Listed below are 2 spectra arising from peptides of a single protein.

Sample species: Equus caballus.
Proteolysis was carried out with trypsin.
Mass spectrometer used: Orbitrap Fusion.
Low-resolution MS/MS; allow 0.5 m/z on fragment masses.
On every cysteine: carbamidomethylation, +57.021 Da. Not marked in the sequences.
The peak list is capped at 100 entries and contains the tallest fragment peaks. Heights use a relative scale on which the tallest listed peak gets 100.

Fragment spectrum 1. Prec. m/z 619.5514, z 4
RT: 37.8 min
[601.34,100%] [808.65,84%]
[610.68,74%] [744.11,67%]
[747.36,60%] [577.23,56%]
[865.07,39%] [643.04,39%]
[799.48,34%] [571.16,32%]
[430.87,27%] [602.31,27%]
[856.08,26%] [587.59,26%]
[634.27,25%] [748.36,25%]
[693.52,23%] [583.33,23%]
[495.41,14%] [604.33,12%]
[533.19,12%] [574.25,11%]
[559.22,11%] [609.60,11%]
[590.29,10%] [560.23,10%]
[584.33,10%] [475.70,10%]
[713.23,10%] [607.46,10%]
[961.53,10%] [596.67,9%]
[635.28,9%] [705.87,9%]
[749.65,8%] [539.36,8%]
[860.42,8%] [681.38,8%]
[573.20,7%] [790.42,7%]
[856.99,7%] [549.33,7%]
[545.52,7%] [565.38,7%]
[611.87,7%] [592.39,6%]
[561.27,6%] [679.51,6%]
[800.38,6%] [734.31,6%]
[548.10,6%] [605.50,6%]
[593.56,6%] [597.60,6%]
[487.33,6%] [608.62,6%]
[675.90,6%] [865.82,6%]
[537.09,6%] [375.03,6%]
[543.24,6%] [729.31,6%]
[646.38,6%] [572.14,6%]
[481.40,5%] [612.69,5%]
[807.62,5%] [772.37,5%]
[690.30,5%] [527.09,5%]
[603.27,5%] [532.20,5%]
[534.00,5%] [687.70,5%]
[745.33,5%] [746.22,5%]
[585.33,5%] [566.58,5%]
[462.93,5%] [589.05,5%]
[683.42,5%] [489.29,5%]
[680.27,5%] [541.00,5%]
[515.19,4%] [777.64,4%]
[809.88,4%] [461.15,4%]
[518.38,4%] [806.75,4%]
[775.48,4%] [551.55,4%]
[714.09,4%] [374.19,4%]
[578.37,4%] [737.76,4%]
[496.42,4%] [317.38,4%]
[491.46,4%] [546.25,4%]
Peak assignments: 643.04 = y11^2+, 693.52 = y12^2+ +T, 744.11 = y13^2+ +T, 808.65 = y14^2+ +E, 539.36 = y14^3+, 865.07 = y15^2+ +I, 577.23 = b4, 634.27 = b5 +G, 747.36 = b6 +I, 860.42 = b7 +I, 430.87 = b7^2+, 495.41 = b8^2+ +E, 596.67 = b10^2+ +TT, 856.08 = y15-H2O^2+, 559.22 = b4-H2O, 961.53 = a8, 578.37 = b4 M+1, 635.28 = b5 M+1, 748.36 = b6 M+1
Best candidate: HYYIGIIETTWNYASDSGEKK
How sure: almost certain

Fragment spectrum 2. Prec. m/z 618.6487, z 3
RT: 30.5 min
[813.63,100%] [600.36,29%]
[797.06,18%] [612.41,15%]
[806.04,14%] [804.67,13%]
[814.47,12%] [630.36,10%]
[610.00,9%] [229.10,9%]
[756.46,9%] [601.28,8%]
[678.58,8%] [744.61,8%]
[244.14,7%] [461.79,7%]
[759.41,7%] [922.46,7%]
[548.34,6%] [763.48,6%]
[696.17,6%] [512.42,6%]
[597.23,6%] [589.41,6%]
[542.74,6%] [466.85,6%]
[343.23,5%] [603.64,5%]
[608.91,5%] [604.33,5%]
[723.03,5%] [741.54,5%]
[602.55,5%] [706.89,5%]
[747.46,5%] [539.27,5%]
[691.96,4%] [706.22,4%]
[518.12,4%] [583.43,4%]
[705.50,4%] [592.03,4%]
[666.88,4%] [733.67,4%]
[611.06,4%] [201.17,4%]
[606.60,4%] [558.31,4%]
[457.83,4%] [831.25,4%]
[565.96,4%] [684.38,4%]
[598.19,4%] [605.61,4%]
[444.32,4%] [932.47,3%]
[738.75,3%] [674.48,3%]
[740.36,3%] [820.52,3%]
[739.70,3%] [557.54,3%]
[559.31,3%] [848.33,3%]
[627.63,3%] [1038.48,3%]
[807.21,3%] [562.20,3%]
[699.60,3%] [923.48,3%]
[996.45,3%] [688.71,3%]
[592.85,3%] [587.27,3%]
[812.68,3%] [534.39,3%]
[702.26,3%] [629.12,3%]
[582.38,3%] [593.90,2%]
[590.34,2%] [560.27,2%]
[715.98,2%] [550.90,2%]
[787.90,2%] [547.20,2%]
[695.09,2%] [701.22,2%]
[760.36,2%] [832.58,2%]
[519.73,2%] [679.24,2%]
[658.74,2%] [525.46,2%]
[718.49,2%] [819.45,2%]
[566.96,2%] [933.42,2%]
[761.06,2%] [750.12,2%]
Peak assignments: 244.14 = y2 +PK, 343.23 = y3 +V, 444.32 = y4 +T, 630.36 = y5 +W, 759.41 = y6 +E, 922.46 = y7 +Y, 813.63 = y13^2+, 229.10 = b2 +VE, 684.38 = b6, 932.47 = b8 +FT, 756.46 = b12^2+, 806.04 = b13^2+ +V, 804.67 = y13-H2O^2+, 797.06 = b13-H2O^2+, 201.17 = a2, 760.36 = y6 M+1, 923.48 = y7 M+1, 933.42 = b8 M+1
Best candidate: VEPKETFTYEWTVPK
How sure: almost certain

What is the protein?
Ceruloplasmin (CP, F6PQ46).

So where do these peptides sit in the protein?
HYYIGIIETTWNYASDSGEKK (22-42), VEPKETFTYEWTVPK (508-522).

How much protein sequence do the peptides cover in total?
Of the 1066 residues in the protein, the peptides cover 36, or 3%.